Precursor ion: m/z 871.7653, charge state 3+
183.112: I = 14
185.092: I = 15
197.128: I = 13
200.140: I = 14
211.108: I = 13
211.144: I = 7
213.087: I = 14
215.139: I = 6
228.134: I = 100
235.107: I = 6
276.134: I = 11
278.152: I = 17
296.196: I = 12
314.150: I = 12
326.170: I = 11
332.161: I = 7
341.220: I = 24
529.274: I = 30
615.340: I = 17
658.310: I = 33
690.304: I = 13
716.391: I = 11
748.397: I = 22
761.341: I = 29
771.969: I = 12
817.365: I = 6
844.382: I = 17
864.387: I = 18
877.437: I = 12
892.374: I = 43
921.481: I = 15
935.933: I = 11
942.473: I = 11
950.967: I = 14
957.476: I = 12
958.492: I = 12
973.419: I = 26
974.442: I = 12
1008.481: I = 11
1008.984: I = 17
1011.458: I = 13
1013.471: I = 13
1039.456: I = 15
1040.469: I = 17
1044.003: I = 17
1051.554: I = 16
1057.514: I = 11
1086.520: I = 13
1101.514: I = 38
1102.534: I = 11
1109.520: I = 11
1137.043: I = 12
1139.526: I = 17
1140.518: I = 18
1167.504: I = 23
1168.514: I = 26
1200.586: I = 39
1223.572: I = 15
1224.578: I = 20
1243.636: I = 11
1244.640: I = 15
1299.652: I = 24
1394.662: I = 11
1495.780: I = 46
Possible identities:
1) LNIWADFEEPVVVKEADEPQER (0.99)
Cleavages seen: 14 of 21 | Measured neutral mass: 2612.274 Da | Order taken from the database: L1-N2, P10-V11, A16-D17, P19-R22
Fragment annotation:
183.112: I = 14 "?"
185.092: I = 15 "?"
197.128: I = 13 "PV internal"
200.140: I = 14 "a2"
211.108: I = 13 "b2-NH3"
211.144: I = 7 "?"
213.087: I = 14 "?"
215.139: I = 6 "?"
228.134: I = 100 "b2"
235.107: I = 6 "?"
276.134: I = 11 "?"
278.152: I = 17 "?"
296.196: I = 12 "PVV internal"
314.150: I = 12 "?"
326.170: I = 11 "EPV internal"
332.161: I = 7 "?"
341.220: I = 24 "b3"
529.274: I = 30 "y4"
615.340: I = 17 "?"
658.310: I = 33 "y5"
690.304: I = 13 "?"
716.391: I = 11 "?"
748.397: I = 22 "y13++"
761.341: I = 29 "?"
771.969: I = 12 "?"
817.365: I = 6 "?"
844.382: I = 17 "y7"
864.387: I = 18 "?"
877.437: I = 12 "y15++"
892.374: I = 43 "?"
921.481: I = 15 "?"
935.933: I = 11 "?"
942.473: I = 11 "?"
950.967: I = 14 "y16++"
957.476: I = 12 "?"
958.492: I = 12 "?"
973.419: I = 26 "y8"
974.442: I = 12 "?"
1008.481: I = 11 "y17++"
1008.984: I = 17 "y17++ iso1"
1011.458: I = 13 "?"
1013.471: I = 13 "?"
1039.456: I = 15 "?"
1040.469: I = 17 "?"
1044.003: I = 17 "y18++"
1051.554: I = 16 "?"
1057.514: I = 11 "?"
1086.520: I = 13 "?"
1101.514: I = 38 "y9"
1102.534: I = 11 "?"
1109.520: I = 11 "?"
1137.043: I = 12 "y19++"
1139.526: I = 17 "?"
1140.518: I = 18 "?"
1167.504: I = 23 "?"
1168.514: I = 26 "?"
1200.586: I = 39 "y10"
1223.572: I = 15 "?"
1224.578: I = 20 "?"
1243.636: I = 11 "?"
1244.640: I = 15 "?"
1299.652: I = 24 "y11"
1394.662: I = 11 "?"
1495.780: I = 46 "y13"

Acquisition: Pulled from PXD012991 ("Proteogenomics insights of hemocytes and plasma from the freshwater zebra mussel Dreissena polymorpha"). The sample analysed here came from Dreissena polymorpha. Digestion enzyme: trypsin. The peptides were measured on Q Exactive.